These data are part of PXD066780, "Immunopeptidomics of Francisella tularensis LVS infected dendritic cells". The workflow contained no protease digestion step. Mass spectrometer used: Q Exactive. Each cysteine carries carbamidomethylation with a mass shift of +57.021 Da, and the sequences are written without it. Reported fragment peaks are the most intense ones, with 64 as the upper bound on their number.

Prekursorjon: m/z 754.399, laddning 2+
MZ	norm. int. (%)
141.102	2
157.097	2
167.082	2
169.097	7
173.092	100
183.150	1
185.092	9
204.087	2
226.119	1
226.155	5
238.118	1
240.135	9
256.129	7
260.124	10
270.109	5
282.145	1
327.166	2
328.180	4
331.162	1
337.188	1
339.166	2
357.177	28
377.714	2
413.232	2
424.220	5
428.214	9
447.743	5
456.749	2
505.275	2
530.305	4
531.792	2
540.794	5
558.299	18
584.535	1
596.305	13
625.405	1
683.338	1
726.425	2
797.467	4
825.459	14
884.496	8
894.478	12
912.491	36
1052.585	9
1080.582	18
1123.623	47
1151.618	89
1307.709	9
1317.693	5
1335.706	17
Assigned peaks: AP-CO internal (141.102); SP-CO internal (157.097); SP-H2O internal (167.082); AP internal (169.097); y2 (173.092); SP internal (185.092); ASP-H2O internal (238.118); AAP internal (240.135); ASP internal (256.129); y3 (260.124); PSP internal (282.145); ASPA internal (327.166); ASTA internal (331.162); PAAP internal (337.188); y4-H2O (339.166); y4 (357.177); b8++ (377.714); b9++ (413.232); PAAPS internal (424.220); y5 (428.214); b10-H2O++ (447.743); b10++ (456.749); b11++ (505.275); a6 (530.305); b12-H2O++ (531.792); b12++ (540.794); b6 (558.299); y7 (596.305); y8 (683.338); a9 (797.467); b9 (825.459); a10 (884.496); b10-H2O (894.478); b10 (912.491); a12 (1052.585); b12 (1080.582); a13 (1123.623); b13 (1151.618); a15 (1307.709); b15-H2O (1317.693); b15 (1335.706)
Leading candidate: RASTAAPVASPAAPSPG
Match confidence: very high, 99%
Modified residues: none; Chemical formula: C64H106N20O22; Calculated monoisotopic mass: 1506.7791 Da; Protein: Synapsin-1 (Syn1, O88935); Species: Mus musculus; Neutral mass: 1506.783 Da; Stretches of unproven order: R1-A6, P7-V8, P16-G17